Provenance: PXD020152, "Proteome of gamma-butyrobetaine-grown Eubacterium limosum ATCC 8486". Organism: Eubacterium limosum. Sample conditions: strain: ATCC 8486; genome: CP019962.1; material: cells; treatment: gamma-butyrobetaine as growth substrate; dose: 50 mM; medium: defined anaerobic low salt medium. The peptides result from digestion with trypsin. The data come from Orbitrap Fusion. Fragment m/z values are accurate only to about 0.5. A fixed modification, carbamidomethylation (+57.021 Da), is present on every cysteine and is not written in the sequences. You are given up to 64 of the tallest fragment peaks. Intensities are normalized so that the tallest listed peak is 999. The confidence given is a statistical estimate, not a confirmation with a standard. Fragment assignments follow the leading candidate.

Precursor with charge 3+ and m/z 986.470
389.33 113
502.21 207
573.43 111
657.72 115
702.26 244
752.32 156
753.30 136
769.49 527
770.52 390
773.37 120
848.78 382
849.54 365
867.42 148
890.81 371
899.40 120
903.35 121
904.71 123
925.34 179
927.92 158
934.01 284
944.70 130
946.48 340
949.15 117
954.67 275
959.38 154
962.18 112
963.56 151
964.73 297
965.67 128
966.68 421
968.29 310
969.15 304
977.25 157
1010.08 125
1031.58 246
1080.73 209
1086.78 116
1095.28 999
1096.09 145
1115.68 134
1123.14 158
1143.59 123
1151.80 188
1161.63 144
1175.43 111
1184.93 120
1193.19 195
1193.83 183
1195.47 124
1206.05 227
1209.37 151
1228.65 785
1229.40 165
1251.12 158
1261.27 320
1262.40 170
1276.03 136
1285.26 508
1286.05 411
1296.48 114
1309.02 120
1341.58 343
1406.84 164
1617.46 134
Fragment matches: y3 = 389.33, y4 = 502.21, y5 = 573.43, y6 = 702.26, y7 = 773.37, y9 = 1031.58, y11 = 1261.27, y19(2+) = 1095.28, y20(2+) = 1151.80, y23(2+) = 1309.02, b7 = 769.49, b15(2+) = 848.78, b16(2+) = 899.40, b21(2+) = 1193.19, b22(2+) = 1228.65, b23(2+) = 1285.26, b24(2+) = 1341.58, b7-NH3 = 752.32, b23-H2O(2+) = 1276.03, y11 isotope = 1262.40
Leading candidate: EVIEANLPEDETENLTEEEAEALLEK
Estimated confidence: probable, 90%
Modified residues: none
Matched intensity: 41%
Backbone bonds with an ion: 12 of 25
Taxon: Eubacterium limosum
Neutral mass: 2956.388 Da
Residues whose order the peaks leave open: E1-I3, E4-N6, P8-L15, E25-K26